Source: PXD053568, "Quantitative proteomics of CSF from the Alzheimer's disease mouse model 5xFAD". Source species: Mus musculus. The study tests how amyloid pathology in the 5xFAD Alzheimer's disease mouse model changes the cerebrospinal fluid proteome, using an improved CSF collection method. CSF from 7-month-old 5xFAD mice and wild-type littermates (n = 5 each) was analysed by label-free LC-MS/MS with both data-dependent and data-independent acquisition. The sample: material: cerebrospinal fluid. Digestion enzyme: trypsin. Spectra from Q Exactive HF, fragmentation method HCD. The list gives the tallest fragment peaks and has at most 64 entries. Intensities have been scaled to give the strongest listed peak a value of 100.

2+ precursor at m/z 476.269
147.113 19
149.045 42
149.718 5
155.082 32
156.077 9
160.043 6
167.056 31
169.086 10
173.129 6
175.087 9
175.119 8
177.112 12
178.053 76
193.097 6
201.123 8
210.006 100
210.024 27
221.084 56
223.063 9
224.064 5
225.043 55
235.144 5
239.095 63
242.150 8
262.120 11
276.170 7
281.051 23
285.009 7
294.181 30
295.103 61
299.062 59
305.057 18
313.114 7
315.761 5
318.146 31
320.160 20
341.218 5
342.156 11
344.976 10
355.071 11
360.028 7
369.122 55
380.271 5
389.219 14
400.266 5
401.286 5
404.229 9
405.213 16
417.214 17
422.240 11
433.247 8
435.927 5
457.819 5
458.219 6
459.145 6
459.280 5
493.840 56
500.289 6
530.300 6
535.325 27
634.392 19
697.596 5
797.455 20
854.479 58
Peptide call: PGYVLQFK, probability 0.99
Mods: none | Chemical formula: C47H70N10O11 | Calculated monoisotopic mass: 950.5226 Da | Matched intensity: 27% | Cleavages seen: 7 of 7 | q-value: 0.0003 | From protein: Reelin (Reln, Q60841) | Protein's organism: Mus musculus | Precursor neutral mass: 950.523 Da
What each peak is:
  147.113 y1
  155.082 b2
  276.170 y2-H2O
  294.181 y2
  318.146 b3
  320.160 internal GYV
  341.218 internal VLQ
  389.219 a4
  404.229 y3-H2O
  405.213 y3-NH3
  417.214 b4
  422.240 y3
  433.247 internal GYVL
  530.300 b5
  535.325 y4
  634.392 y5
  797.455 y6
  854.479 y7